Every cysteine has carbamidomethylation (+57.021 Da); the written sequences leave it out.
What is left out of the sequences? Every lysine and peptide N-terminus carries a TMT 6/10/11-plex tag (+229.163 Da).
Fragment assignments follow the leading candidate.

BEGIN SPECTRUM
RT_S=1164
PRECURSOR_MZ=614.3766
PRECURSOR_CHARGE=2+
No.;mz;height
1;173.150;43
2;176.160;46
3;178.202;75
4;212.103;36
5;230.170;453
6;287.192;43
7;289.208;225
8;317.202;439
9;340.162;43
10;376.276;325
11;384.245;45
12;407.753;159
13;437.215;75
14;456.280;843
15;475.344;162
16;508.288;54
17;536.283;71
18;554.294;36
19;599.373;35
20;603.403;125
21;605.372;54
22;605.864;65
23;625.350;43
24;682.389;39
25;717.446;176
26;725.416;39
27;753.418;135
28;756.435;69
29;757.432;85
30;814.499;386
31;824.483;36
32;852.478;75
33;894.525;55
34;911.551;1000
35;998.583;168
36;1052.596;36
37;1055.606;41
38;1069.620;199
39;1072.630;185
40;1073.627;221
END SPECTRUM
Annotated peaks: y1 +K = 376.276; y2 +V = 475.344; y3 +Q = 603.403; y4 +N = 717.446; y5 +P = 814.499; y5^2 = 407.753; y6 +P = 911.551; y6^2 = 456.280; b1 +S = 317.202; b4 +PPN = 625.350; b6 +QV = 852.478; y6-17 = 894.525; a1 = 289.208; a6 = 824.483; prec-18^2 = 605.372; prec-17^2 = 605.864; PN internal = 212.103; PNQ internal = 340.162; PPNQ internal = 437.215; PPNQV internal = 536.283; tag ion = 230.170
Candidates, best first:
1. SPPNQVK | 0.99
PTMs: only the fixed ones; Share of listed intensity explained: 75%; Bonds covered: 6 of 6; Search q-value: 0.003; Neutral mass: 1226.739 Da; Order not fixed by the main ion series: none

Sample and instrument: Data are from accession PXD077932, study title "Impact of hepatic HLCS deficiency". Organism(s): Mus musculus. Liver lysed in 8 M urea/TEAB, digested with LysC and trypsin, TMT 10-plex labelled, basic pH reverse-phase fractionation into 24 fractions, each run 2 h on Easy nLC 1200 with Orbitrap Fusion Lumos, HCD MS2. The sample: run type: fraction series; material: liver; genotype: Hlcs floxed; time: 24 h fasted; tmt mix: eGFP-injected control and iCre-injected Hlcs liver knockout; fraction: 2. For digestion, trypsin was used. Instrument used: Orbitrap Fusion Lumos. Fragmentation used: HCD.